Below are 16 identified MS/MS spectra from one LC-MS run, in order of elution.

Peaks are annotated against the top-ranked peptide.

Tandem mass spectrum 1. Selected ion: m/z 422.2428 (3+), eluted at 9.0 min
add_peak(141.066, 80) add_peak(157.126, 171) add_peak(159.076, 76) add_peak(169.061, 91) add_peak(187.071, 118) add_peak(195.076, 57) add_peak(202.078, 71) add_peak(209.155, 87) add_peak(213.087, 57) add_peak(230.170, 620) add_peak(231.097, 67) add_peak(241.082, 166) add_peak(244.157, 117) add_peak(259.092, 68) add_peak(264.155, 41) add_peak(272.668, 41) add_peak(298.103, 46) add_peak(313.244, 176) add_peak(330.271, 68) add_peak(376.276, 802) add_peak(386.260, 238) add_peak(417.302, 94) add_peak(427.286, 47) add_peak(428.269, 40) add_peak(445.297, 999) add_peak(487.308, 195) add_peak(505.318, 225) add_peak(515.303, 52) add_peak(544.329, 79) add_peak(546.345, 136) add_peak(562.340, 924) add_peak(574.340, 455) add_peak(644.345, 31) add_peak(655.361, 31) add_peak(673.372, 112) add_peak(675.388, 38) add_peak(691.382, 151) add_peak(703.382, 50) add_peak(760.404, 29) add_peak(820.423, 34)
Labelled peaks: 376.276 [y1], 505.318 [y2], 562.340 [y3], 691.382 [y4], 820.423 [y5], 445.297 [b2], 574.340 [b3], 703.382 [b4], 760.404 [b5], 487.308 [y2-H2O], 244.157 [y2-H2O++], 544.329 [y3-H2O], 272.668 [y3-H2O++], 673.372 [y4-H2O], 427.286 [b2-H2O], 428.269 [b2-NH3], 417.302 [a2], 546.345 [a3], 675.388 [a4], 159.076 [int(EG-CO)], 169.061 [int(EG-H2O)], 187.071 [int(EG)], 231.097 [int(EE-CO)], 241.082 [int(EE-H2O)], 259.092 [int(EE)], 230.170 [cleaved tag]
Hits:
1) SK[TMT6plex]EEGEK[TMT6plex]: very strong, 99%

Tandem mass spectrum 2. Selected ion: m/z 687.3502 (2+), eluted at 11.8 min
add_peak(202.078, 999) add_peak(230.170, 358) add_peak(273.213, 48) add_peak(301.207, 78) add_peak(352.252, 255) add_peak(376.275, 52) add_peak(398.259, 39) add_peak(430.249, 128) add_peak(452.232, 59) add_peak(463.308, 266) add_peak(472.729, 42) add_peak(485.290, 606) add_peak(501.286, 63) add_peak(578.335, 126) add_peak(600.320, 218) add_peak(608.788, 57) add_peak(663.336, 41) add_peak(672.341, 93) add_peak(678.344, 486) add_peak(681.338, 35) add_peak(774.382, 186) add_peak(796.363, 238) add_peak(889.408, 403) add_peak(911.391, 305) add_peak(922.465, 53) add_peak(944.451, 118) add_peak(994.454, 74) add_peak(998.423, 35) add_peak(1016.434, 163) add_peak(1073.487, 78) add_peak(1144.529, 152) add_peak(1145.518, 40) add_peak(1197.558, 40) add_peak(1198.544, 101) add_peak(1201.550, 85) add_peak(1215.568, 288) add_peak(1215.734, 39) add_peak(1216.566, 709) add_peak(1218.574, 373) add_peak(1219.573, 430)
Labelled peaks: 376.275 [y1], 463.308 [y2], 600.320 [y3], 944.451 [y7], 472.729 [y7++], 1073.487 [y8], 301.207 [b1], 430.249 [b2], 501.286 [b3], 774.382 [b6], 911.391 [b7], 998.423 [b8], 273.213 [a1], 678.344 [precursor-H2O++], 230.170 [cleaved tag]
Hits:
1) [TMT6plex]-AEAASDDSK[TMT6plex] with a sodium ion in place of a proton (+21.982 Da); the site is not settled: strong, 90%

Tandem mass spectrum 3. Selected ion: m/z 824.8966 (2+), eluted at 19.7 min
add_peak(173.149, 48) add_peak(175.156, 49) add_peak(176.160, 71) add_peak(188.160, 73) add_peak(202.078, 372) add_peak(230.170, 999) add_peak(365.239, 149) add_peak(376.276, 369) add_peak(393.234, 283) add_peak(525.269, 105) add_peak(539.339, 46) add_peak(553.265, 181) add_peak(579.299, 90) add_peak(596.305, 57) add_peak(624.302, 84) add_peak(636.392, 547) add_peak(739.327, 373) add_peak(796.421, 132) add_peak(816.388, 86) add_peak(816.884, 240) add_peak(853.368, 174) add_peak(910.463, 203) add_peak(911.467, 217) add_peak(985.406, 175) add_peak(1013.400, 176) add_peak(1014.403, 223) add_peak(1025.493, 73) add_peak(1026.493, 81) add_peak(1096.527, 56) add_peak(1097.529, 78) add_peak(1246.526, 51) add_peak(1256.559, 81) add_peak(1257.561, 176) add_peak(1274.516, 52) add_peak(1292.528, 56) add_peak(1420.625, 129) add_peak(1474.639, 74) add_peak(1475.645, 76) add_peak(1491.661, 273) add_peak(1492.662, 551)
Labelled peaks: 376.276 [y1], 539.339 [y2], 636.392 [y3], 796.421 [y4], 910.463 [y5], 1025.493 [y6], 1096.527 [y7], 1256.559 [y8], 393.234 [b1], 553.265 [b2], 624.302 [b3], 739.327 [b4], 853.368 [b5], 1013.400 [b6], 365.239 [a1], 525.269 [a2], 596.305 [a3], 985.406 [a6], 816.388 [precursor-NH3++], 230.170 [cleaved tag], 911.467 [y5 isotope], 1014.403 [b6 isotope], 1026.493 [y6 isotope]
Hits:
1) [TMT6plex]-YC[Carbamidomethyl]AN[Deamidated]NC[Carbamidomethyl]PYK[TMT6plex]: very strong, 99%

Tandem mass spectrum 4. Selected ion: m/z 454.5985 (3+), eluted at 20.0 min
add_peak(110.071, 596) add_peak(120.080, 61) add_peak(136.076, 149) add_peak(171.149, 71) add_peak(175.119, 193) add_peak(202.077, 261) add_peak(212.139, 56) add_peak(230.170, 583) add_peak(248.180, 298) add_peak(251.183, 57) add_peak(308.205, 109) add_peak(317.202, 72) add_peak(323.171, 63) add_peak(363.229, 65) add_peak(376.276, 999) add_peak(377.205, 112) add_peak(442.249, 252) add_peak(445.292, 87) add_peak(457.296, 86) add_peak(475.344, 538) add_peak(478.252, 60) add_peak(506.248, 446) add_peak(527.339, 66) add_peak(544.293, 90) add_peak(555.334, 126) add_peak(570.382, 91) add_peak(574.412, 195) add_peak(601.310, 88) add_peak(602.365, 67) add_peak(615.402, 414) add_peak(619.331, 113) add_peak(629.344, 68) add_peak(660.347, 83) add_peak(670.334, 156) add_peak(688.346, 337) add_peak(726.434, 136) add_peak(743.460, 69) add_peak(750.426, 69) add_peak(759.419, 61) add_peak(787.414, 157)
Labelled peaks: 376.276 [y1], 475.344 [y2], 615.402 [y4], 308.205 [y4++], 743.460 [y5], 377.205 [b1], 506.248 [b2], 619.331 [b3], 726.434 [y5-NH3], 363.229 [y5-H2O++], 442.249 [b2-CH4SO], 555.334 [b3-CH4SO], 478.252 [a2], 230.170 [cleaved tag]
Hits:
1) [TMT6plex]-M[Oxidation]ELQGT[Dehydrated]VK[TMT6plex]: strong, 90%

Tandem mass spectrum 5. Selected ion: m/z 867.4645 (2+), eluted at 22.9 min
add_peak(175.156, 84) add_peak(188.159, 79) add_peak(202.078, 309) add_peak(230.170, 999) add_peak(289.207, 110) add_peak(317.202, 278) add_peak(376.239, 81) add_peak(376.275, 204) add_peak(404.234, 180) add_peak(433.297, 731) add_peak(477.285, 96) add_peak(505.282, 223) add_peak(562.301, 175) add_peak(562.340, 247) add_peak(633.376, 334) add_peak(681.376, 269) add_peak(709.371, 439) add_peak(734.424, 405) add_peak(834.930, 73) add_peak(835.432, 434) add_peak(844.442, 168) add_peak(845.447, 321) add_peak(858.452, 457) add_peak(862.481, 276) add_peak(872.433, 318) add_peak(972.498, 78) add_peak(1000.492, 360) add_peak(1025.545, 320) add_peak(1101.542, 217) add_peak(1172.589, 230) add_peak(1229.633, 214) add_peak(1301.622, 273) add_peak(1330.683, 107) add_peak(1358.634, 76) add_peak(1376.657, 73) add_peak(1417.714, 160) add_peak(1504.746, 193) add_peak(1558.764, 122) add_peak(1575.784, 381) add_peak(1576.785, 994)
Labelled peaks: 376.275 [y1], 433.297 [y2], 562.340 [y3], 633.376 [y4], 734.424 [y5], 862.481 [y6], 1025.545 [y7], 1229.633 [y9], 1330.683 [y10], 1417.714 [y11], 317.202 [b1], 404.234 [b2], 505.282 [b3], 562.301 [b4], 709.371 [b5], 872.433 [b6], 1000.492 [b7], 1101.542 [b8], 1301.622 [b10], 1358.634 [b11], 289.207 [a1], 376.239 [a2], 477.285 [a3], 681.376 [a5], 844.442 [a6], 972.498 [a7], 858.452 [precursor-H2O++], 230.170 [cleaved tag]
Hits:
1) [TMT6plex]-SSTGFYQTAEGK[TMT6plex]: strong, 90%

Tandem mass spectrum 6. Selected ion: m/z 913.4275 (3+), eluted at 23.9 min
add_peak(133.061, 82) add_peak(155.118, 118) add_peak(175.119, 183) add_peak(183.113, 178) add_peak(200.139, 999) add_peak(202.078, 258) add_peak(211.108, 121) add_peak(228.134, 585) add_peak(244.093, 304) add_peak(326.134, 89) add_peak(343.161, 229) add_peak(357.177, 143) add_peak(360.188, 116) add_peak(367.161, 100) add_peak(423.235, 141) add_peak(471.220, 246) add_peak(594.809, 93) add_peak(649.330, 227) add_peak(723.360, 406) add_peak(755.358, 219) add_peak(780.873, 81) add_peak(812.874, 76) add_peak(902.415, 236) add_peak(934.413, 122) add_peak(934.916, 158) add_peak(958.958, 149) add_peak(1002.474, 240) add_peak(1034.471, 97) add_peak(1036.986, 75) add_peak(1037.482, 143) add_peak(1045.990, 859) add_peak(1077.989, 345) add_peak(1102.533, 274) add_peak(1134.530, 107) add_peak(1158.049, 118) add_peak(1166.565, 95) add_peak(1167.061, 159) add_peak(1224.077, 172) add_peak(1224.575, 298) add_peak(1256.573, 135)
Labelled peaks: 175.119 [y1], 423.235 [y3], 649.330 [y5], 755.358 [y12++], 812.874 [y13++], 934.413 [y15++], 1034.471 [y17++], 1077.989 [y18++], 1134.530 [y19++], 228.134 [b2], 343.161 [b3], 471.220 [b4], 723.360 [y12-CH4SO++], 780.873 [y13-CH4SO++], 902.415 [y15-CH4SO++], 1002.474 [y17-CH4SO++], 1045.990 [y18-CH4SO++], 1102.533 [y19-CH4SO++], 211.108 [b2-NH3], 326.134 [b3-NH3], 200.139 [a2], 244.093 [int(DQ)], 357.177 [int(LDQ)], 934.916 [y15++ isotope]
Hits:
1) NLDQISSINEDQEQAM[Oxidation]TRPETFR: very strong, 99%

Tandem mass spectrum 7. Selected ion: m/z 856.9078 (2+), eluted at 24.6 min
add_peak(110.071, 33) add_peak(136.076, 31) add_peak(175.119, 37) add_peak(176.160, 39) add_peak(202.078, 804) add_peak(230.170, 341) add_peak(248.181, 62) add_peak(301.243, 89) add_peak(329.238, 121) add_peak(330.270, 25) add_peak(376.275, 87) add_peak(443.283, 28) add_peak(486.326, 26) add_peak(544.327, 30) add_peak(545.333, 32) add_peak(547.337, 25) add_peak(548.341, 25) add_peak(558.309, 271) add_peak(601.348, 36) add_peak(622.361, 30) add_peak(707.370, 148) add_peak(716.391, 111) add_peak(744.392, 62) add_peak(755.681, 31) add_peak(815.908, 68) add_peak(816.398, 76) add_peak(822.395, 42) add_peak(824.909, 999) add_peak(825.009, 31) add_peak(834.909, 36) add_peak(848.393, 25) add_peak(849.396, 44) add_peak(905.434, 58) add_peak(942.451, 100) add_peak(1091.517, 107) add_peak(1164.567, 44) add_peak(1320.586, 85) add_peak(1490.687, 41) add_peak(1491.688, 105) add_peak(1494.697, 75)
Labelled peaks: 376.275 [y1], 547.337 [y3], 707.370 [y4], 822.395 [y5], 329.238 [b1], 443.283 [b2], 558.309 [b3], 744.392 [b4], 905.434 [y6-CH4SO], 1091.517 [y7-CH4SO], 1320.586 [y9-CH4SO], 942.451 [b6-CH4SO], 301.243 [a1], 716.391 [a4], 824.909 [precursor-CH4SO++], 848.393 [precursor-NH3++], 230.170 [cleaved tag]
Hits:
1) [TMT6plex]-VNDWM[Oxidation]DC[Carbamidomethyl]GNK[TMT6plex]: very strong, 99%

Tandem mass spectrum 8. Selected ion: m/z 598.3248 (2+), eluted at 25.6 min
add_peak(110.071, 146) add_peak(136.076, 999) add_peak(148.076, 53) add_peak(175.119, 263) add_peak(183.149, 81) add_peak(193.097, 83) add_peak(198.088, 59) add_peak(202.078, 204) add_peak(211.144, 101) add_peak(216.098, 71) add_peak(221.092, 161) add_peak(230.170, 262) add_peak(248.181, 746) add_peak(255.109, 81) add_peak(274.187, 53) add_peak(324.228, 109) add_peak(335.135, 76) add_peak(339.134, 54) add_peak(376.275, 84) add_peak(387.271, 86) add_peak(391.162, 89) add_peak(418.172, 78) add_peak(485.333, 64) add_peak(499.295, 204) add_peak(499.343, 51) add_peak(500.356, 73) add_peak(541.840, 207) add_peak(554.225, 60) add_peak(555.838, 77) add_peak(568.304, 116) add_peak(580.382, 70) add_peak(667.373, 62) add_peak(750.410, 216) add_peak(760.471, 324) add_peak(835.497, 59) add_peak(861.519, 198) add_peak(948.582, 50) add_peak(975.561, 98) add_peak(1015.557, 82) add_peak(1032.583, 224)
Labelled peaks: 175.119 [y1], 274.187 [y2], 387.271 [y3], 500.356 [y4], 760.471 [y6], 861.519 [y7], 975.561 [y8], 1032.583 [y9], 221.092 [b2], 335.135 [b3], 580.382 [y5-NH3], 1015.557 [y9-NH3], 418.172 [b4-H2O], 193.097 [a2], 183.149 [int(PI-CO)], 198.088 [int(NT-H2O)], 211.144 [int(PI)], 216.098 [int(NT)], 324.228 [int(PIL)], 136.076 [Imm-Y]
Hits:
1) YGNTYPILVR: very strong, 99%

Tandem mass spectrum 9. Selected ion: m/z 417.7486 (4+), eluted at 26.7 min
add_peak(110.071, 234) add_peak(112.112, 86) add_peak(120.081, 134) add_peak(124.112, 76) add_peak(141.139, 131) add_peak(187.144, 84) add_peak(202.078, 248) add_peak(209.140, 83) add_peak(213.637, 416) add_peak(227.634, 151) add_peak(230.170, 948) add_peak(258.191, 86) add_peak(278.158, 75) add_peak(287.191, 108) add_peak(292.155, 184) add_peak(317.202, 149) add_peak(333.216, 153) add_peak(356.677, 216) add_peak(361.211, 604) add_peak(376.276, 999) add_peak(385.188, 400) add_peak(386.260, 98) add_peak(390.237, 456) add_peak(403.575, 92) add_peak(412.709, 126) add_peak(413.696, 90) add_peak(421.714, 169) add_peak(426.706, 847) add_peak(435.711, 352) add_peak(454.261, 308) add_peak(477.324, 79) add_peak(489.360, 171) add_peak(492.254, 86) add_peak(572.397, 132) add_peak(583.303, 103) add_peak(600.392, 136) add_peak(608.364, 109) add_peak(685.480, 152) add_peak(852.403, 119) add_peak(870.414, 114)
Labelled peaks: 376.276 [y1], 489.360 [y2], 572.397 [y3], 685.480 [y4], 317.202 [b1], 454.261 [b2], 227.634 [b2++], 583.303 [b3], 292.155 [b3++], 356.677 [b4++], 385.188 [b5++], 870.414 [b6], 435.711 [b6++], 492.254 [b7++], 852.403 [b6-H2O], 426.706 [b6-H2O++], 110.071 [Imm-H], 230.170 [cleaved tag]
Hits:
1) [TMT6plex]-SHEEGTLIT[Dehydrated]LK[TMT6plex]: strong, 90%

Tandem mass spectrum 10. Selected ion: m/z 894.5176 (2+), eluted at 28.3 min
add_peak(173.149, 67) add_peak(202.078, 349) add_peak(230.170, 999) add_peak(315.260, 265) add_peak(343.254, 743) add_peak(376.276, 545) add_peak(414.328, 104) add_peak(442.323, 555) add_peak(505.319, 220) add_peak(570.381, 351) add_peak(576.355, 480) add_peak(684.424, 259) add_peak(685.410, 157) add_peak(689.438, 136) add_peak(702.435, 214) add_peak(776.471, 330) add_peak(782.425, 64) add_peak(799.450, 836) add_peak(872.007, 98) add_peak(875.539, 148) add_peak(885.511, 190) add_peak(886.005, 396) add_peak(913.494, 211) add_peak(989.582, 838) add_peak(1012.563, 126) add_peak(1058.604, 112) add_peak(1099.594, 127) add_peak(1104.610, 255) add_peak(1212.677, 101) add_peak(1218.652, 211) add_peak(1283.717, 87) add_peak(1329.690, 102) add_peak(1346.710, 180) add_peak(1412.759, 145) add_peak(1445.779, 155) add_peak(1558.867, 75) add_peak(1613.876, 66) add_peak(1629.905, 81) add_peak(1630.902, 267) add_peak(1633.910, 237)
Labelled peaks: 376.276 [y1], 505.319 [y2], 576.355 [y3], 689.438 [y4], 776.471 [y5], 875.539 [y6], 989.582 [y7], 1104.610 [y8], 1218.652 [y9], 1346.710 [y10], 1445.779 [y11], 343.254 [b1], 442.323 [b2], 570.381 [b3], 684.424 [b4], 799.450 [b5], 913.494 [b6], 1012.563 [b7], 1099.594 [b8], 1212.677 [b9], 1283.717 [b10], 1412.759 [b11], 1329.690 [y10-NH3], 782.425 [b5-NH3], 315.260 [a1], 414.328 [a2], 885.511 [precursor-H2O++], 886.005 [precursor-NH3++], 230.170 [cleaved tag]
Hits:
1) [TMT6plex]-LVQNN[Deamidated]NVSIAEK[TMT6plex]: very strong, 99%

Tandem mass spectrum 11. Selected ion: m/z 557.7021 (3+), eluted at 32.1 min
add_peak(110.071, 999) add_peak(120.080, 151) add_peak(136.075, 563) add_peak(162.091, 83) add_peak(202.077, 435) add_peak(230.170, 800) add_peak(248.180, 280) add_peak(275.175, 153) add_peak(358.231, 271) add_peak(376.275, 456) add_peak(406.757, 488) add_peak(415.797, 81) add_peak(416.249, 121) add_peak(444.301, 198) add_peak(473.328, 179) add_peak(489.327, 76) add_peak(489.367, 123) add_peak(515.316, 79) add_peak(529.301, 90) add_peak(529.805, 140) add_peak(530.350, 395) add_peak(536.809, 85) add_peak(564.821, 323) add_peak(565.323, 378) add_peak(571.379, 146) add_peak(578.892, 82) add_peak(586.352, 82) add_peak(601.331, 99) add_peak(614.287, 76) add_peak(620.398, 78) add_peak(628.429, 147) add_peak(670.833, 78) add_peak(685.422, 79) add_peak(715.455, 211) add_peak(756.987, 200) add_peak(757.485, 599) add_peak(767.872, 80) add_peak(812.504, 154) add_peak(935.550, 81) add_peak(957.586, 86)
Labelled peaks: 376.275 [y1], 530.350 [y3], 578.892 [y7++], 628.429 [y8++], 416.249 [b1], 515.316 [b2], 586.352 [b3], 685.422 [b4], 571.379 [b6++], 230.170 [cleaved tag]
Hits:
1) [TMT6plex]-WVAVVK[TMT6plex]PGK[TMT6plex]: very strong, 99%

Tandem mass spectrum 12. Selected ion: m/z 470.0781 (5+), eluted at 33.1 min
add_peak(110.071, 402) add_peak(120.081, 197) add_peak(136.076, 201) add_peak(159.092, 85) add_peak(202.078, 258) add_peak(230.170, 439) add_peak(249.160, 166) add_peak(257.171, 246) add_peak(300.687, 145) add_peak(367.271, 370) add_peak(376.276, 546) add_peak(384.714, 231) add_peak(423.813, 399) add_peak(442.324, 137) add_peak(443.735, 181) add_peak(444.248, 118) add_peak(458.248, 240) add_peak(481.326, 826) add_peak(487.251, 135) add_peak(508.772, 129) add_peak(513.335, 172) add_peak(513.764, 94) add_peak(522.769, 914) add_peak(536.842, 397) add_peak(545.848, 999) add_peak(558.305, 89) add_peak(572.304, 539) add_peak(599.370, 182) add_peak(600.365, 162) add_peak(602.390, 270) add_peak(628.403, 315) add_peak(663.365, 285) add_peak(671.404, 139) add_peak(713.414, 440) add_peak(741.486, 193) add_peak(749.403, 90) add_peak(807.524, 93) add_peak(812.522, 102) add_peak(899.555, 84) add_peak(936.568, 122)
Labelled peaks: 376.276 [y1], 367.271 [y2++], 423.813 [y3++], 481.326 [y4++], 545.848 [y5++], 602.390 [y6++], 384.714 [b5++], 458.248 [b6++], 522.769 [b7++], 572.304 [b8++], 536.842 [y5-H2O++], 513.764 [b7-H2O++], 749.403 [int(DK[TMT6plex]FE)], 110.071 [Imm-H], 120.081 [Imm-F], 230.170 [cleaved tag]
Hits:
1) ASHDK[TMT6plex]FEVLEDLK[TMT6plex]K[TMT6plex]: very strong, 99%

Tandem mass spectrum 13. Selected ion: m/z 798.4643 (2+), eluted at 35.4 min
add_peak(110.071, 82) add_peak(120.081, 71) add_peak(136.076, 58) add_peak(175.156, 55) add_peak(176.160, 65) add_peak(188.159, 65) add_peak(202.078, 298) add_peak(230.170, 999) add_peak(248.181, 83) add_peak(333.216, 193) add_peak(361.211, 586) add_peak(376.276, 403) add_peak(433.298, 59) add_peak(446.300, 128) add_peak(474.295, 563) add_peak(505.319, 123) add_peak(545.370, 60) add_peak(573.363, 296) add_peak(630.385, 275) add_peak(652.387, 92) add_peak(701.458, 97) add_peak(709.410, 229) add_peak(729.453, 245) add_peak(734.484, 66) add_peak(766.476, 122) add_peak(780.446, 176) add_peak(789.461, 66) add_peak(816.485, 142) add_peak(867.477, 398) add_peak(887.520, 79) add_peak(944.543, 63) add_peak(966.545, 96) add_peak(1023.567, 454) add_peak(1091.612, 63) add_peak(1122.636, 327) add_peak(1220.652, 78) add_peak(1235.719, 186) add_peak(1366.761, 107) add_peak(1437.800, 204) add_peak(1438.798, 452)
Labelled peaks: 376.276 [y1], 505.319 [y2], 652.387 [y3], 709.410 [y4], 780.446 [y5], 867.477 [y6], 966.545 [y7], 1023.567 [y8], 1122.636 [y9], 1235.719 [y10], 361.211 [b1], 474.295 [b2], 573.363 [b3], 630.385 [b4], 729.453 [b5], 816.485 [b6], 887.520 [b7], 944.543 [b8], 1091.612 [b9], 1220.652 [b10], 333.216 [a1], 446.300 [a2], 545.370 [a3], 701.458 [a5], 789.461 [precursor-H2O++], 120.081 [Imm-F], 230.170 [cleaved tag]
Hits:
1) [TMT6plex]-MIVGVSAGFEK[TMT6plex]: very strong, 99%

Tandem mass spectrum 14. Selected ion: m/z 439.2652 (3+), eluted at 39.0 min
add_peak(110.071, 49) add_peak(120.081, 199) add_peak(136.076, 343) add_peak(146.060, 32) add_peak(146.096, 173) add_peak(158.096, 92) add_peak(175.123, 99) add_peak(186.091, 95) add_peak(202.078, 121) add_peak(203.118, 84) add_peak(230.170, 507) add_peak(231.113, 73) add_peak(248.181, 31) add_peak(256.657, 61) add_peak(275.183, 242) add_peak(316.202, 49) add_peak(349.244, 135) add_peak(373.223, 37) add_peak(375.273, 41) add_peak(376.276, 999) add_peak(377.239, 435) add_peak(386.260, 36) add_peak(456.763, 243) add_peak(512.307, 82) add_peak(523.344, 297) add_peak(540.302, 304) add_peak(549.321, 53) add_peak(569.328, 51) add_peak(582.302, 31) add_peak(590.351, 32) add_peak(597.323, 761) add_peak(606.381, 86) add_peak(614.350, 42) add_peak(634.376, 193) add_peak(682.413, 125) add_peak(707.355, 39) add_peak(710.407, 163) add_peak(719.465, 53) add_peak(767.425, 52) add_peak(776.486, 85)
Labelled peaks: 376.276 [y1], 523.344 [y2], 606.381 [y3], 719.465 [y4], 776.486 [y5], 377.239 [b1], 540.302 [b2], 597.323 [b3], 710.407 [b4], 349.244 [a1], 512.307 [a2], 569.328 [a3], 682.413 [a4], 203.118 [int(T[Dehydrated]F-CO)], 231.113 [int(T[Dehydrated]F)], 120.081 [Imm-F], 136.076 [Imm-Y], 230.170 [cleaved tag]
Hits:
1) [TMT6plex]-FYGLT[Dehydrated]FK[TMT6plex]: strong, 90%

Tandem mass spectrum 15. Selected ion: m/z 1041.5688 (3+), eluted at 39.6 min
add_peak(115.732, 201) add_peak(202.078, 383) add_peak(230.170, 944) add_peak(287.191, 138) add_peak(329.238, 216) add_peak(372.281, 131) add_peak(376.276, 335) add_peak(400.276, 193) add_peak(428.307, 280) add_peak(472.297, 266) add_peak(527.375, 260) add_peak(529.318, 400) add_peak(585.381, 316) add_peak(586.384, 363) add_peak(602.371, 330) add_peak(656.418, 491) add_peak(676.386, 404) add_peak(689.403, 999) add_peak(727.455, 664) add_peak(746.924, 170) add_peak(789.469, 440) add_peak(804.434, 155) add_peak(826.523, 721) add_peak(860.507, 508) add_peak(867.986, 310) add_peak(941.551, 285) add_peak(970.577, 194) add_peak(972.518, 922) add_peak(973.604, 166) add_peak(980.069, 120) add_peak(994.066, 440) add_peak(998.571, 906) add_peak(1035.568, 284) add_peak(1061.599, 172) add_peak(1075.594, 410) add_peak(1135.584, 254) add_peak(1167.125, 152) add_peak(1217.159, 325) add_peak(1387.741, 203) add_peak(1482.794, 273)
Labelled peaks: 376.276 [y1], 602.371 [y3], 689.403 [y4], 804.434 [y5], 972.518 [y7], 1135.584 [y8], 746.924 [y9++], 867.986 [y11++], 1167.125 [y17++], 287.191 [b1], 400.276 [b2], 529.318 [b3], 676.386 [b4], 789.469 [b5], 860.507 [b6], 1387.741 [b11], 994.066 [b14++], 1075.594 [b15++], 1217.159 [b18++], 372.281 [a2], 1035.568 [precursor-NH3+++], 230.170 [cleaved tag]
Hits:
1) [TMT6plex]-GIEFIAINANDIEK[TMT6plex]YPADSPEK[TMT6plex] isolated at M+1: very strong, 99%

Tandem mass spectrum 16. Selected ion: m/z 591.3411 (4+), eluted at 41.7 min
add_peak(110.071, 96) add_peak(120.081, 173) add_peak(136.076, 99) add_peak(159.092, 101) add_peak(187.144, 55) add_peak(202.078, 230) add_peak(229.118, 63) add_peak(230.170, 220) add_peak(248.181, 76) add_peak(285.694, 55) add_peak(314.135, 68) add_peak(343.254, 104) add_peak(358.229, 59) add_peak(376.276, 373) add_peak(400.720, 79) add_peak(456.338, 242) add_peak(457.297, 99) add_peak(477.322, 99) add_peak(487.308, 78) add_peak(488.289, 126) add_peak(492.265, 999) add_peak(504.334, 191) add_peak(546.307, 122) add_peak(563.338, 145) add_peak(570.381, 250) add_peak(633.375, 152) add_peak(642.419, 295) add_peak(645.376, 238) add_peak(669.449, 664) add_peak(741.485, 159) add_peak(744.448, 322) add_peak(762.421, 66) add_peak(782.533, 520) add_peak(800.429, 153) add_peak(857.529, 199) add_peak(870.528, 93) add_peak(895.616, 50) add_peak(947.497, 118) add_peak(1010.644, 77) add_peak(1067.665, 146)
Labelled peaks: 376.276 [y1], 504.334 [y2], 633.375 [y3], 762.421 [y4], 947.497 [y7], 546.307 [b3], 645.376 [b4], 744.448 [b5], 857.529 [b6], 487.308 [y2-NH3], 230.170 [cleaved tag]
Hits:
1) [TMT6plex]-SQTVVLLTETLGGAEEQK[TMT6plex] isolated at M+1: strong, 90%

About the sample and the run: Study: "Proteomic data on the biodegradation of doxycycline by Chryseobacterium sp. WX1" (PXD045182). In terms of species, the sample is from Chryseobacterium sp. P567. Cells lysed in 8 M urea/1% SDS with sonication, BCA quantified, reduced, alkylated, digested; peptides TMT-labelled, pooled, fractionated by high-pH C18 UPLC; fractions analysed on Orbitrap Exploris 480. Recorded for this sample: strain: WX1; material: cells; time: 24 h; medium: doxycycline degradation medium. The peptides come from proteins digested with trypsin. Acquisition: HCD on Orbitrap Exploris 480.